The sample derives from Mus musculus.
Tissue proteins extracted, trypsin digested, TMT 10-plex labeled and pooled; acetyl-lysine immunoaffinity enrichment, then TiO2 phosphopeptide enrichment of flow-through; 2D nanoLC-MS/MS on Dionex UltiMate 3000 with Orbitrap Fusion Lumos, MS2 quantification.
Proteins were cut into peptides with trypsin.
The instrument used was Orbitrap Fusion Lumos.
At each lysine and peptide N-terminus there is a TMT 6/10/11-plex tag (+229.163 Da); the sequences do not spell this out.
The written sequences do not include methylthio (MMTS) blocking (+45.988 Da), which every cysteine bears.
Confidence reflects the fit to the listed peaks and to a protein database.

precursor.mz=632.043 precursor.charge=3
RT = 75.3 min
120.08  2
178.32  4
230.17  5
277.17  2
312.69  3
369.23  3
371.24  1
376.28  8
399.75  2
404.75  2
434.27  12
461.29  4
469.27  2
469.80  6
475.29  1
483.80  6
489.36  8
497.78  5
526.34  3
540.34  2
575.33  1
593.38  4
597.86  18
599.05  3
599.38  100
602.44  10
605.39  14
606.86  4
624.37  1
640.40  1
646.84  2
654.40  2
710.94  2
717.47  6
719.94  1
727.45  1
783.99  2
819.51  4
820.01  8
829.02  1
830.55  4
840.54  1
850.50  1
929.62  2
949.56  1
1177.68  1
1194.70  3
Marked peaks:
- 376.28: y1 +K
- 489.36: y2 +L
- 602.44: y3 +I
- 717.47: y4 +D
- 830.55: y5 +L
- 929.62: y6 +V
- 371.24: b4²⁺
- 399.75: b5²⁺ +G
- 646.84: b9²⁺
- 727.45: y11-H3PO4²⁺
- 434.27: b6-H3PO4²⁺
- 483.80: b7-H3PO4²⁺
- 540.34: b8-H3PO4²⁺
- 1194.70: b9-H3PO4
- 597.86: b9-H3PO4²⁺
- 654.40: b10-H3PO4²⁺
- 710.94: b11-H3PO4²⁺
- 599.38: p-H3PO4³⁺
- 230.17: cleaved tag
Proposed peptide: ILREGS[Phospho]VLDILK (prob. 0.99)
Calculated monoisotopic mass: 1893.1106 Da | Protein match: Nuclear pore complex protein Nup153 (Nup153, E9Q3G8) | Protein positions: 598-609 | Organism: Mus musculus | Observed mass: 1893.107 Da | Stretches of unproven order: I1-E4